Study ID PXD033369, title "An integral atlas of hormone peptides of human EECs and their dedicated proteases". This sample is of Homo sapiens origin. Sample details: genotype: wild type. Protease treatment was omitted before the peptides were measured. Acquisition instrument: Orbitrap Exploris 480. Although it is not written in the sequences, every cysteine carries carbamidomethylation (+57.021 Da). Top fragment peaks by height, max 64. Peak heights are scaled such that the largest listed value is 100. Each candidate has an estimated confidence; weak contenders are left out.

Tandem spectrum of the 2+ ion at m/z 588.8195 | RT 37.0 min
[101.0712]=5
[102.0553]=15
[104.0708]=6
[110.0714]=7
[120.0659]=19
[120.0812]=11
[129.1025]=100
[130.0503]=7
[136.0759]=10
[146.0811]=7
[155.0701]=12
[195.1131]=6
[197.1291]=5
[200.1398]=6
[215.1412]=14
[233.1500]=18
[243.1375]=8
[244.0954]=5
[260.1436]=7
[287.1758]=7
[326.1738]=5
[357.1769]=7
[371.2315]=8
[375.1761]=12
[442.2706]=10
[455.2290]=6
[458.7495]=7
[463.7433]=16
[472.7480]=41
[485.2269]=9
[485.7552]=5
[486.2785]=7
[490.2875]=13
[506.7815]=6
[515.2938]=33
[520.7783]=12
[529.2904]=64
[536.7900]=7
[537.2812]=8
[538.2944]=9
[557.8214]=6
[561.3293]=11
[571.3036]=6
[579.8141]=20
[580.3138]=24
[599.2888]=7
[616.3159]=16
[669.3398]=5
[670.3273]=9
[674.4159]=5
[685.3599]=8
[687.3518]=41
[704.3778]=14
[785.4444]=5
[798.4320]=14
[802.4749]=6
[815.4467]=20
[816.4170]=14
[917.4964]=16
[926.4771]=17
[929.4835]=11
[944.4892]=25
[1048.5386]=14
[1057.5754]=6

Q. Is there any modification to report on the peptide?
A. No modifications to list.

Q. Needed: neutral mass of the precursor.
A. Subtract 1.00728 from the m/z and multiply the result by 2: 1175.624 Da.

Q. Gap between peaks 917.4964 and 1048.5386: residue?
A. The two peaks differ by 131.0422; this matches methionine (M), residue mass 131.0405.

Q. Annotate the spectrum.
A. 529.2904 [b9 2+] | 472.7480 [b8 2+] | 687.3518 [b6] | 944.4892 [b8] | 580.3138 [parent-H2O 2+ 13C] | 579.8141 [parent-H2O 2+] | 815.4467 [b7] | 120.0659 [y1] | 233.1500 [y2] | 926.4771 [b8-H2O] | 463.7433 [b8-H2O 2+] | 917.4964 [y8] | 616.3159 [b5] | 102.0553 [y1-H2O] | 215.1412 [y2-H2O] | 1048.5386 [y9] | 490.2875 [y4] | 520.7783 [b9-NH3 2+] | 561.3293 [y5] | 442.2706 [int(LAKE)] | 670.3273 [b6-NH3] | 371.2315 [int(KEL)] | 599.2888 [b5-NH3] | 260.1436 [b2] | 357.1769 [int(DQL)] | 802.4749 [y7] | 1057.5754 [b9] | 200.1398 [int(AK)] | 244.0954 [int(DQ)] | 785.4444 [y7-NH3] | 669.3398 [b6-H2O] | 674.4159 [y6] | 101.0712 [immonium Q]

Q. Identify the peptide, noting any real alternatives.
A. KMDQLAKELT
Chance of being right: 99%